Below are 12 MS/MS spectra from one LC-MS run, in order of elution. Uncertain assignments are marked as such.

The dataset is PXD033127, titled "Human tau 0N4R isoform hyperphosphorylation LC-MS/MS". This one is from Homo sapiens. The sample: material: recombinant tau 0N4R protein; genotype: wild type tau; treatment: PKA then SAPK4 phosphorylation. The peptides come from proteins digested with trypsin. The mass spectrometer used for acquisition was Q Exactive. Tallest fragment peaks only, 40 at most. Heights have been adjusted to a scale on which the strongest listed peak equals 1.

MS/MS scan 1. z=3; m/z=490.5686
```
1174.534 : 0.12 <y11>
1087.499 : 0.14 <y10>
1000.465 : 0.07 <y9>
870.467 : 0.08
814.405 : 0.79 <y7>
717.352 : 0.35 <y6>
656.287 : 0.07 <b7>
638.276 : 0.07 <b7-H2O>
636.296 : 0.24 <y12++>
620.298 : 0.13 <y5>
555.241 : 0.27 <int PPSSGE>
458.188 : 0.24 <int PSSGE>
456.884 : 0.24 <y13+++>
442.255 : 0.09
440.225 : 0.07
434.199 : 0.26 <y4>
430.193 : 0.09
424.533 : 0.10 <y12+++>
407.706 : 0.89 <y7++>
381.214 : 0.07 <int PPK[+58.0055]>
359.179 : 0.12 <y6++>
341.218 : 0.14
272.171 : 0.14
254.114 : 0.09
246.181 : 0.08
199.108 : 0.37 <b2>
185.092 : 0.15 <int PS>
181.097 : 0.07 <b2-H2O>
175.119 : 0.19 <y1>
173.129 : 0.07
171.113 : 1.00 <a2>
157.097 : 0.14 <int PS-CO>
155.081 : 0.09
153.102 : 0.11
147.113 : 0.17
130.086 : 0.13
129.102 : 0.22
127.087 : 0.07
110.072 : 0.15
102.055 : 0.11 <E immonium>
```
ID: TPPSSGEPPK[+58.0055]SGDR (likely, 75%); alternatively other (long shot, 25%)

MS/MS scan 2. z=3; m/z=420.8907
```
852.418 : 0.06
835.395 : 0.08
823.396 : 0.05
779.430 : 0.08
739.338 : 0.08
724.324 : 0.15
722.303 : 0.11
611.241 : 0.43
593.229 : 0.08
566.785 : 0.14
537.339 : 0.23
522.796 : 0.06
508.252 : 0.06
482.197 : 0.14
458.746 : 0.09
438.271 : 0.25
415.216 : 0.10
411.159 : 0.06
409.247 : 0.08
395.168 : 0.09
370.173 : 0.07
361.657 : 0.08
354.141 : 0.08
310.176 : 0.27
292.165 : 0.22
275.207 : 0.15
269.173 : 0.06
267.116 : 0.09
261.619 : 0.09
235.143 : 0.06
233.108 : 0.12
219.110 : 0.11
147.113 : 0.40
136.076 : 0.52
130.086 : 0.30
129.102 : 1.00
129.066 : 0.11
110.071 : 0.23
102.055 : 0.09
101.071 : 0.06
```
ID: unidentified

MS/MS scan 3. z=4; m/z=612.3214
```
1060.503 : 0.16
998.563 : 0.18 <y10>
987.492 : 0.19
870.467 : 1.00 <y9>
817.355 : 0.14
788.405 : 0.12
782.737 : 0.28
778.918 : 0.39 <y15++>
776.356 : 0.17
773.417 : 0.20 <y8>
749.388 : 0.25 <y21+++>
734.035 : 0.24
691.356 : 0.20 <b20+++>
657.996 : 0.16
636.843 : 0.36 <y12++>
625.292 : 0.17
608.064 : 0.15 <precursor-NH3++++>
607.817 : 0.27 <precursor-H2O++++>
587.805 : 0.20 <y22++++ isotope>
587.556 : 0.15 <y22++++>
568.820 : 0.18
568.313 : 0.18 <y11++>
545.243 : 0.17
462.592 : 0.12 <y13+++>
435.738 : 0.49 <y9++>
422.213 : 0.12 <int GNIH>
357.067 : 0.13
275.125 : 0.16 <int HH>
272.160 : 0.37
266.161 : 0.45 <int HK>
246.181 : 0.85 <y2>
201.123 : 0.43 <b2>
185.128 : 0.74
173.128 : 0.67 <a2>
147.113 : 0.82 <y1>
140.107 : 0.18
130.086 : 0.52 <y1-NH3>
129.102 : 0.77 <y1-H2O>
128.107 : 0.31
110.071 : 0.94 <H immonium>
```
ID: VTSK[+57.0215]C[+57.0215]GSLGNIHHKPGGGQVEVK (likely, 65%); alternatively other (long shot, 35%)

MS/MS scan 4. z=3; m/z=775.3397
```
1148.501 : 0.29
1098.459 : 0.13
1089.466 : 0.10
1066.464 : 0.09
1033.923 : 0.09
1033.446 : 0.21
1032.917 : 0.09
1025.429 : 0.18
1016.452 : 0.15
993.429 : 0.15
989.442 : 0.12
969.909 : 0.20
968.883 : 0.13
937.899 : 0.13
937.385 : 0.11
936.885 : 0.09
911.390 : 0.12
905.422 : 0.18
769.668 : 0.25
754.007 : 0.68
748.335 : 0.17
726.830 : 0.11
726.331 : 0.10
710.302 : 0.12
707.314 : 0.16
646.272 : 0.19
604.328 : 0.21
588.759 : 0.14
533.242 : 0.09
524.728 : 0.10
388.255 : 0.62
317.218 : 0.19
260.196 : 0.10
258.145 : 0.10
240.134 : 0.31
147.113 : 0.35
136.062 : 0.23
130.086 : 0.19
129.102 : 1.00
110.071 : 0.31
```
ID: unidentified

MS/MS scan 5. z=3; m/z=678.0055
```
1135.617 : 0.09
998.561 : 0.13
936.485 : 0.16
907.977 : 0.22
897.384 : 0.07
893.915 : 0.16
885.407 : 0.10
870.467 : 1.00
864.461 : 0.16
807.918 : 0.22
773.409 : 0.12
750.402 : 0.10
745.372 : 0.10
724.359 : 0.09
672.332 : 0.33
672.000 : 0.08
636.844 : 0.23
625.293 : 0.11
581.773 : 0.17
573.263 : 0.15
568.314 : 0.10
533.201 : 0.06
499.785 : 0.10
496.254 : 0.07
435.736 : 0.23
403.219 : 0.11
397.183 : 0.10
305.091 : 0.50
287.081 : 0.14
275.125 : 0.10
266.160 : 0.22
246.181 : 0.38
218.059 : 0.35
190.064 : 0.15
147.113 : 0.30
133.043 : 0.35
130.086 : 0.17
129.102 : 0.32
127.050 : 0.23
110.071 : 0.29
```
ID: unassigned

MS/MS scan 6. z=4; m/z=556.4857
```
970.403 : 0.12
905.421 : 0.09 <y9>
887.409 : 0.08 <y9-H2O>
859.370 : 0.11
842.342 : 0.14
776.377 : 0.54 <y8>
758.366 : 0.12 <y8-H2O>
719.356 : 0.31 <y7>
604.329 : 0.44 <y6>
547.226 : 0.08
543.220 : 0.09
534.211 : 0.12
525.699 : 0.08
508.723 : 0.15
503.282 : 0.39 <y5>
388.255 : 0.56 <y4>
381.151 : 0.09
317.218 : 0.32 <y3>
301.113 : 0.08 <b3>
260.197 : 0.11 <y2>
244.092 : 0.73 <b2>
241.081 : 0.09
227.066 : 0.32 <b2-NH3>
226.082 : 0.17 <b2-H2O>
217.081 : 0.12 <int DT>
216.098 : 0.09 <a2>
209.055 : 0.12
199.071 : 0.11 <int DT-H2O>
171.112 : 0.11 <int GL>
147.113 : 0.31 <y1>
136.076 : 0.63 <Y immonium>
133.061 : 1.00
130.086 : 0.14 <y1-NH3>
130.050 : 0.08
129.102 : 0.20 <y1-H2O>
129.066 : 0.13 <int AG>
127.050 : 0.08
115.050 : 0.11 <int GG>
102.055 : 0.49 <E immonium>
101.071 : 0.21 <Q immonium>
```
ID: DQGGYTMH[+57.0215]QDQEGDTDAGLK (long shot, 30%); alternatively DQGGYTM[+57.0215]HQDQEGDTDAGLK (long shot, 25%); alternatively DQGGYTMHQD[+57.0215]QEGDTDAGLK (long shot, 10%); alternatively other (long shot, 35%)
The fragments leave the site open.

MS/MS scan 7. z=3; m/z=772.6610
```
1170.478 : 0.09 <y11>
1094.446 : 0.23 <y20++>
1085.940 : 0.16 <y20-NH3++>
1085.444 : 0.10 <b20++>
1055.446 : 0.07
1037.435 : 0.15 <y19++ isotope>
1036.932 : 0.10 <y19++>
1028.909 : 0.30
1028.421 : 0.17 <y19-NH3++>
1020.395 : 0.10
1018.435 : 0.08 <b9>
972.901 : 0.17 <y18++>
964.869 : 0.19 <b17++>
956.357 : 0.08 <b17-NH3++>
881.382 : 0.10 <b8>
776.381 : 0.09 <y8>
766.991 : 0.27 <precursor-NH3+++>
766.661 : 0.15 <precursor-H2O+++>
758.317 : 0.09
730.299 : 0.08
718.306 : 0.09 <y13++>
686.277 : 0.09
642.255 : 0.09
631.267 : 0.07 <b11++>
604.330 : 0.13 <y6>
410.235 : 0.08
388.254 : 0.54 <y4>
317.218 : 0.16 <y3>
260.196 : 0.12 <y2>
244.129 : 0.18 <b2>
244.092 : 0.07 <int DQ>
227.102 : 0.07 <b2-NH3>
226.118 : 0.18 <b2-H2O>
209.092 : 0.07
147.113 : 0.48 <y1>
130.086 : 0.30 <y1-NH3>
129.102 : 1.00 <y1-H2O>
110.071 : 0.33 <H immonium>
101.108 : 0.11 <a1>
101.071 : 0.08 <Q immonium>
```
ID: KDQGGYTMHQDQEGDTDAGLK, carrying a sodium ion in place of a proton (+21.982 Da) at an undetermined site (very likely, 90%)
From protein: Microtubule-associated protein tau (MAPT, P10636)

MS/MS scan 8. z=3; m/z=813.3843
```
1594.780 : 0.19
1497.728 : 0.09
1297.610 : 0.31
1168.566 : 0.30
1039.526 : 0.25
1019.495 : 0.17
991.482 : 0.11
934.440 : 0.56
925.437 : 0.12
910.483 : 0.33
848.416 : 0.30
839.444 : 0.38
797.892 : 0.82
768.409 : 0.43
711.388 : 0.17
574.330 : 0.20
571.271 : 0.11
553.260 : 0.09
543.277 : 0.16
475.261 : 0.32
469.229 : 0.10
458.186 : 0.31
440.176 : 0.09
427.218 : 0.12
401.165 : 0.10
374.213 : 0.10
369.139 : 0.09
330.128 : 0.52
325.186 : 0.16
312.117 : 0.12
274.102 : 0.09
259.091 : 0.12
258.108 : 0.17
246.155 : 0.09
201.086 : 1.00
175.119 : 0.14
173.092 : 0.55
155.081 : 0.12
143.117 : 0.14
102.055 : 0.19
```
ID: no confident match

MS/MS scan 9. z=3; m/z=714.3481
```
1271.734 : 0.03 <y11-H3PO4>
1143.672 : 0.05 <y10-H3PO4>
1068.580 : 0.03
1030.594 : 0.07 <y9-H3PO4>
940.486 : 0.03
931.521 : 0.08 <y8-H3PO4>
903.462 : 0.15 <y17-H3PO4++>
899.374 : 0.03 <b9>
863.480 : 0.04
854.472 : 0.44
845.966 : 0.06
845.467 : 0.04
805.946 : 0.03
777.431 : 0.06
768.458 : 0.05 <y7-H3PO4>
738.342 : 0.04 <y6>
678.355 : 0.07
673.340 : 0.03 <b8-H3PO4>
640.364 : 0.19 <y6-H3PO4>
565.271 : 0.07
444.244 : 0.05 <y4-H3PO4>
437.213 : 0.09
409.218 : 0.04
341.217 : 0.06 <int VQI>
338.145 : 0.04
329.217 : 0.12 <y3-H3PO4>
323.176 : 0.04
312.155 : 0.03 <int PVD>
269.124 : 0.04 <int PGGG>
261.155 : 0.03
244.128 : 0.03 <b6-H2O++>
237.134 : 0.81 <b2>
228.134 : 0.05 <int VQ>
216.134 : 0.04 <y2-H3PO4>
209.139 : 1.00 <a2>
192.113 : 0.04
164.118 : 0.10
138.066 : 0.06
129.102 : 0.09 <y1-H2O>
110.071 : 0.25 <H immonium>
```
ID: HVPGGGS[+79.9663]VQIVYKPVDLS[+79.9663]K isolated at M+1 (near certain, 99%)
Formula: C90H148N24O32P2; Calculated monoisotopic mass: 2139.0167 Da; Bond coverage: 3 of 18; From protein: Microtubule-associated protein tau (MAPT, P10636)

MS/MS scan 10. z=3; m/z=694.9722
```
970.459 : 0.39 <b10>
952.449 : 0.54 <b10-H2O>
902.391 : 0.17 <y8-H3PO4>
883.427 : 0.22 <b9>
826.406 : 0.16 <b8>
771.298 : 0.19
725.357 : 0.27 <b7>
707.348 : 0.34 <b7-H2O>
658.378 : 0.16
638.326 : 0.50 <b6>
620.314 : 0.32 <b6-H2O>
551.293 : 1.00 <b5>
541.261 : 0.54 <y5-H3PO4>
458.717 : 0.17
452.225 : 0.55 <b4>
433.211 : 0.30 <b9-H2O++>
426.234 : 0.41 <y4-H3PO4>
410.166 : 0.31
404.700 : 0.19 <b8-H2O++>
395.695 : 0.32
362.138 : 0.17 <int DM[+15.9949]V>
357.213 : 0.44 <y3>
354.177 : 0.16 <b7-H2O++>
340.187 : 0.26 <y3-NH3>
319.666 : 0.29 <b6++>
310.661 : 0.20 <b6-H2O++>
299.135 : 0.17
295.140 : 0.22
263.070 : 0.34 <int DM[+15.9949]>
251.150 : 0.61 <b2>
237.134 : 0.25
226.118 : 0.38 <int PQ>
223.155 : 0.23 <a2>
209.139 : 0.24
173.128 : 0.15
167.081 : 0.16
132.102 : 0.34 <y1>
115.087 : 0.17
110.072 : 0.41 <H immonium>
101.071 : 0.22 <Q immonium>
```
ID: HLSNVSSTGSIDM[+15.9949]VDS[+79.9663]PQL (very likely, 95%)
Formula: C82H136N23O36PS; Calculated monoisotopic mass: 2081.8977 Da; Bond coverage: 10 of 18; From protein: Microtubule-associated protein tau (MAPT, P10636); Peptide ends: one end was not made by the enzyme

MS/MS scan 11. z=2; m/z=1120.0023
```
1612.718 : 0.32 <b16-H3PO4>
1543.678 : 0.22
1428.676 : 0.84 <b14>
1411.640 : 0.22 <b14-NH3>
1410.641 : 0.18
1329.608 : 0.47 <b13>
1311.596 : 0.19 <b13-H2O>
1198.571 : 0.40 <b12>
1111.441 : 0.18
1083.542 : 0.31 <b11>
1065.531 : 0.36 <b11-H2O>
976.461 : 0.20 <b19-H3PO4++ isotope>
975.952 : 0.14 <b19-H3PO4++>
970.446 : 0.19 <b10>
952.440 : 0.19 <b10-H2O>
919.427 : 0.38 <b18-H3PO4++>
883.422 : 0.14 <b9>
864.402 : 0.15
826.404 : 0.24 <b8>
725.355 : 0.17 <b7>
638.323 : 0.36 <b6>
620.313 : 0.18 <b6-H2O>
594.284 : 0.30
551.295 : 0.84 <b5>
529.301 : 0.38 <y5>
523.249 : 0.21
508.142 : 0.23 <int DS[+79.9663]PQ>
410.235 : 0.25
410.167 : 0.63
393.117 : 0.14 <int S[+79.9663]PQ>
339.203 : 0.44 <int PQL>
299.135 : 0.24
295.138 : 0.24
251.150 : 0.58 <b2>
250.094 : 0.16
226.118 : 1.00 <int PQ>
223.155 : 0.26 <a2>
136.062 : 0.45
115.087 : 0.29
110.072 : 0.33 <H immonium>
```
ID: HLSNVSSTGSIDMVDS[+79.9663]PQLAT (near certain, 99%)
Formula: C89H148N25O38PS; Calculated monoisotopic mass: 2237.9875 Da; Bond coverage: 12 of 20; From protein: Microtubule-associated protein tau (MAPT, P10636); Peptide ends: one end was not made by the enzyme

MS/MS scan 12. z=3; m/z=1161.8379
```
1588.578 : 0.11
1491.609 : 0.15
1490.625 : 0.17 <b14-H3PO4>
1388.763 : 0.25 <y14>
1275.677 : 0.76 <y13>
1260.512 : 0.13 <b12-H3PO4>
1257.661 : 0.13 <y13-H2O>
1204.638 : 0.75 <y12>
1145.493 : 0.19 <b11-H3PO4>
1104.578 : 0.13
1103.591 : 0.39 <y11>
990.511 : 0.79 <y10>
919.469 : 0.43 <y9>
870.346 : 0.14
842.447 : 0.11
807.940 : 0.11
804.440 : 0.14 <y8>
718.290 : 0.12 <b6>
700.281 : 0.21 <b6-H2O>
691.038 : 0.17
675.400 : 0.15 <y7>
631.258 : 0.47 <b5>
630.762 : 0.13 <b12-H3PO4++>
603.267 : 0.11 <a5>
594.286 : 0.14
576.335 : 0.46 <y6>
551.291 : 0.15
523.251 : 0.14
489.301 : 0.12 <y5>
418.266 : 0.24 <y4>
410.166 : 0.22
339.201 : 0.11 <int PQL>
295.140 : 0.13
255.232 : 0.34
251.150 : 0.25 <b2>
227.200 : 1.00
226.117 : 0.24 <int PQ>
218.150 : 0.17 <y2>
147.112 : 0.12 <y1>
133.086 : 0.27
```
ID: HLS[+79.9663]NVSST[+79.9663]GSIDMVDS[+79.9663]PQLATLADEVSASLAK (long shot, 30%); alternatively HLS[+79.9663]NVSSTGS[+79.9663]IDMVDS[+79.9663]PQLATLADEVSASLAK (long shot, 20%); alternatively HLS[+79.9663]NVSS[+79.9663]TGSIDMVDS[+79.9663]PQLATLADEVSASLAK (long shot, 15%); alternatively HLSNVS[+79.9663]ST[+79.9663]GSIDMVDS[+79.9663]PQLATLADEVSASLAK (long shot, 10%); alternatively other (long shot, 25%)
The fragments leave the site open.